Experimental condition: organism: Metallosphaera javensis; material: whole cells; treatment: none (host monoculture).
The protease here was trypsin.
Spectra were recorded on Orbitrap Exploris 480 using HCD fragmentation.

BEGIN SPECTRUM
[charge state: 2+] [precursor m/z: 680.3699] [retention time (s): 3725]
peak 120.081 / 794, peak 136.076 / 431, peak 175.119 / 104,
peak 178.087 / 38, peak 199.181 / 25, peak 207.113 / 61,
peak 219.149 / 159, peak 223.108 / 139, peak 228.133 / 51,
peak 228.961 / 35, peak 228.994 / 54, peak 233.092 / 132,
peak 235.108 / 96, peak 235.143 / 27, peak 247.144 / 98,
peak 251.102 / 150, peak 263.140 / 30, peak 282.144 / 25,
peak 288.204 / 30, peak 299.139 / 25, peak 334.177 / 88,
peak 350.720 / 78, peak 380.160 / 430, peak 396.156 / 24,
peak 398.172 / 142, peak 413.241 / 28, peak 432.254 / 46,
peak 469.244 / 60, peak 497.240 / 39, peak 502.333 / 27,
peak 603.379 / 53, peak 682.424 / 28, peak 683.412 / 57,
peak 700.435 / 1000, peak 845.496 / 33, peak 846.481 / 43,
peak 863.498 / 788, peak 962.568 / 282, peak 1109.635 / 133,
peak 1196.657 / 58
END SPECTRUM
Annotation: 175.12: y1, 288.20: y2, 502.33: y4, 603.38: y5, 700.44: y6, 350.72: y6++, 863.50: y7, 432.25: y7++, 962.57: y8, 1109.64: y9, 1196.66: y10, 251.10: b2, 398.17: b3, 497.24: b4, 682.42: y6-H2O, 683.41: y6-NH3, 845.50: y7-H2O, 846.48: y7-NH3, 233.09: b2-H2O, 380.16: b3-H2O, 223.11: a2, 469.24: a4, 207.11: int(SF-CO), 219.15: int(FV-CO), 235.11: int(SF), 235.14: int(VY-CO), 247.14: int(FV), 263.14: int(VY), 334.18: int(SFV), 413.24: int(PTTI), 120.08: F immonium, 136.08: Y immonium
Putative IDs:
1. YSFVYPTTILR (prob. 99%)
Modifications: none
Calculated mass: 1358.7234 Da
Explained intensity: 95%
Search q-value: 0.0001
Neutral mass: 1358.725 Da
Stretches of unproven order: T8-I9